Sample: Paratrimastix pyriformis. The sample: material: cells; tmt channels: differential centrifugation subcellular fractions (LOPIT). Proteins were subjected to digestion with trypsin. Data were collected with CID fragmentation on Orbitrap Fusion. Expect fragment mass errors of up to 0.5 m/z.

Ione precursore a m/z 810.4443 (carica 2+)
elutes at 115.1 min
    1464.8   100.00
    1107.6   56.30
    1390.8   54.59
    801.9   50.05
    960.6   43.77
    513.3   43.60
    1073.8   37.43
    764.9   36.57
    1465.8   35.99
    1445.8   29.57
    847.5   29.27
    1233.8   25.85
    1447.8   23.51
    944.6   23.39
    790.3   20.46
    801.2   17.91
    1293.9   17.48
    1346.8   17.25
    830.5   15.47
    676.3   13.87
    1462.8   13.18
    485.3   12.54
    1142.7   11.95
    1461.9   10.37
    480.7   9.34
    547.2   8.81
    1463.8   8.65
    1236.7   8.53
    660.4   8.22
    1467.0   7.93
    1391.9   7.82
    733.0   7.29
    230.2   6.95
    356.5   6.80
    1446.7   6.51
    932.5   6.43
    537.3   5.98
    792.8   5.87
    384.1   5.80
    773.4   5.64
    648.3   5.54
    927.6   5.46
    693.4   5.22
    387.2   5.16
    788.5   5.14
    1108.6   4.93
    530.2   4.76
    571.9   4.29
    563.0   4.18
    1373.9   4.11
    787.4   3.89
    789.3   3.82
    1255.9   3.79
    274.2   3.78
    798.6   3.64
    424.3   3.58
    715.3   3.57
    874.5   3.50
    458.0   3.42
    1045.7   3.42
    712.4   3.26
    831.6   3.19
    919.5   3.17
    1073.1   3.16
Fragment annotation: y2 = 274.2; y4 = 547.2; y5 = 660.4; y7 = 830.5; y8 = 944.6; y9 = 1107.6; y10 = 1236.7; y11 = 1293.9; b3 = 513.3; b4 = 676.3; b5 = 790.3; b6 = 847.5; b7 = 960.6; b8 = 1073.8; b9 = 1233.8; b10 = 1346.8; b11 = 1445.8; y8-NH3 = 927.6; b5-NH3 = 773.4; a3 = 485.3; a4 = 648.3; a7 = 932.5; a8 = 1045.7; parent-H2O²⁺ = 801.9; y7 M+1 = 831.6; y9 M+1 = 1108.6; b11 M+1 = 1446.7
Putative IDs:
#1 [TMT6plex]-PGEYNGLLC[Carbamidomethyl]IVR (0.99)
PTMs: a TMT 6/10/11-plex tag on the N-terminus and carbamidomethylation on C9; Formula: C69[13C]4H119N18[15N]O20S; Calculated mass: 1618.8704 Da; Intensity explained: 53%; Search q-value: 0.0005; Protein: E3 ubiquitin-protein ligase HERC2 (PAPYR_6903, A0ABQ8UH86); Protein positions: 2728-2739; Order not fixed by the main ion series: none